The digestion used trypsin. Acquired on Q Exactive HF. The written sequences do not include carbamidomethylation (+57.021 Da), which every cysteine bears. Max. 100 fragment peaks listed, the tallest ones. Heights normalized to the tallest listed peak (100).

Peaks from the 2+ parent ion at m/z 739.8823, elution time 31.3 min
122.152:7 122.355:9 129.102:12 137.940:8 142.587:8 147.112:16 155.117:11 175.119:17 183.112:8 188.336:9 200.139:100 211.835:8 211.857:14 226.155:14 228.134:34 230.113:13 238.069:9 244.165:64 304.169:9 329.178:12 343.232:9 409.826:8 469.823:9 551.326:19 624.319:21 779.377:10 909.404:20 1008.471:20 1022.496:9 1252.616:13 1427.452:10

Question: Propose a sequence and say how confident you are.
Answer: NITQDQDIHAVPK (99%)

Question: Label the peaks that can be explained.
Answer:
- y(1)+, 147.11
- y(2)+, 244.17
- y(3)+, 343.23
- y(5)+, 551.33
- b(2)+, 228.13
- b(3)+, 329.18
- y(1)-H2O+, 129.10
- y(2)-H2O+, 226.16
- a(2)+, 200.14
- internal TQ, 230.11

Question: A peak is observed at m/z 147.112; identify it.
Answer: Assignment for m/z 147.112: y(1)+, i.e. the last residue (K), charge 1+.

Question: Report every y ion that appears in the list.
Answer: y1, y2, y3 and y5.

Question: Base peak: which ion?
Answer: The peak at m/z 200.139 is the ion a(2)+, which here means the first 2 residues (NI), charge 1+, minus CO.

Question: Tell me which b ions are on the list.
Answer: b2 and b3.